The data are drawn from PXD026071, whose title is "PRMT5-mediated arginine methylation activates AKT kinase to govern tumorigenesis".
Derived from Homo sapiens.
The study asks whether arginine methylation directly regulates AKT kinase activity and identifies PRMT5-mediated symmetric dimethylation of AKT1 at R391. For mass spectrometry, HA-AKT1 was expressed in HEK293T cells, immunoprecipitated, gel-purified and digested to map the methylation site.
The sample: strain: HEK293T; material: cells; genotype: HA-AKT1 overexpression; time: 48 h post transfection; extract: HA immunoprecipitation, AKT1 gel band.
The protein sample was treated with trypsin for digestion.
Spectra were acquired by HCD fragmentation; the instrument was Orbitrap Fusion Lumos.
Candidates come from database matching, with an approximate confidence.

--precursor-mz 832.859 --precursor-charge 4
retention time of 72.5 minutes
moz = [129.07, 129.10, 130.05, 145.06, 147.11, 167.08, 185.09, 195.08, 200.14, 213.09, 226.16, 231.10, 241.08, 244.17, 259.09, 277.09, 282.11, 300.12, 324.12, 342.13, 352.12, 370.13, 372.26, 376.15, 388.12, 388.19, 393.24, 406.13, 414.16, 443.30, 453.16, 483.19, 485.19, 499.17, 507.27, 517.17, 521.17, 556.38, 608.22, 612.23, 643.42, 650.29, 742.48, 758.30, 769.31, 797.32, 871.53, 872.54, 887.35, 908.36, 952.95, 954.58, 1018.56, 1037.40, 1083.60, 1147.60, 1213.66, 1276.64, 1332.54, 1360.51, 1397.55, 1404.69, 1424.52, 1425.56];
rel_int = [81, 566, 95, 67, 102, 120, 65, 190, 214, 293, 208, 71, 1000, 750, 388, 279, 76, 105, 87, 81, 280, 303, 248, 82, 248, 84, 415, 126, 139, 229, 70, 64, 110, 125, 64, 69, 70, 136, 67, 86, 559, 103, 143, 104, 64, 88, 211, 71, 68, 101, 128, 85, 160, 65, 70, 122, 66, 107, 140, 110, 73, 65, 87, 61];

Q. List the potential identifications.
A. [-17.0265]-QEEEEM[+15.9949]DFRSGSPSDNSGAEEM[+15.9949]EVSLAKPK
Certainty: secure, 99%

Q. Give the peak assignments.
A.
129.07	int. GA
129.10	y1-H2O
145.06	int. SG
147.11	y1
167.08	int. SP-H2O
185.09	int. SP
200.14	int. AK
213.09	a2
226.16	y2-H2O
231.10	int. EE-CO
241.08	b2
244.17	y2
259.09	int. EE
277.09	int. EM[+15.9949]
282.11	int. PSD-H2O
300.12	int. PSD
342.13	a3
352.12	b3-H2O
370.13	b3
372.26	y3
376.15	int. M[+15.9949]EV
388.19	int. RSGS
406.13	int. EEM[+15.9949]
414.16	int. PSDN
443.30	y4
499.17	b4
556.38	y5
643.42	y6
742.48	y7
871.53	y8
952.95	y18(2+)
1018.56	y9
1083.60	y10-CH4SO
1147.60	y10
1276.64	y11
1424.52	b12

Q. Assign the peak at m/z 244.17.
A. At m/z 244.17 the ion is y2, which denotes the last 2 residues (PK), charge 1+.

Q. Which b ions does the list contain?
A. b2, b3, b4 and b12.

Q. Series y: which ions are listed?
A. y1, y2, y3, y4, y5, y6, y7, y8, y9, y10, y11 and y18.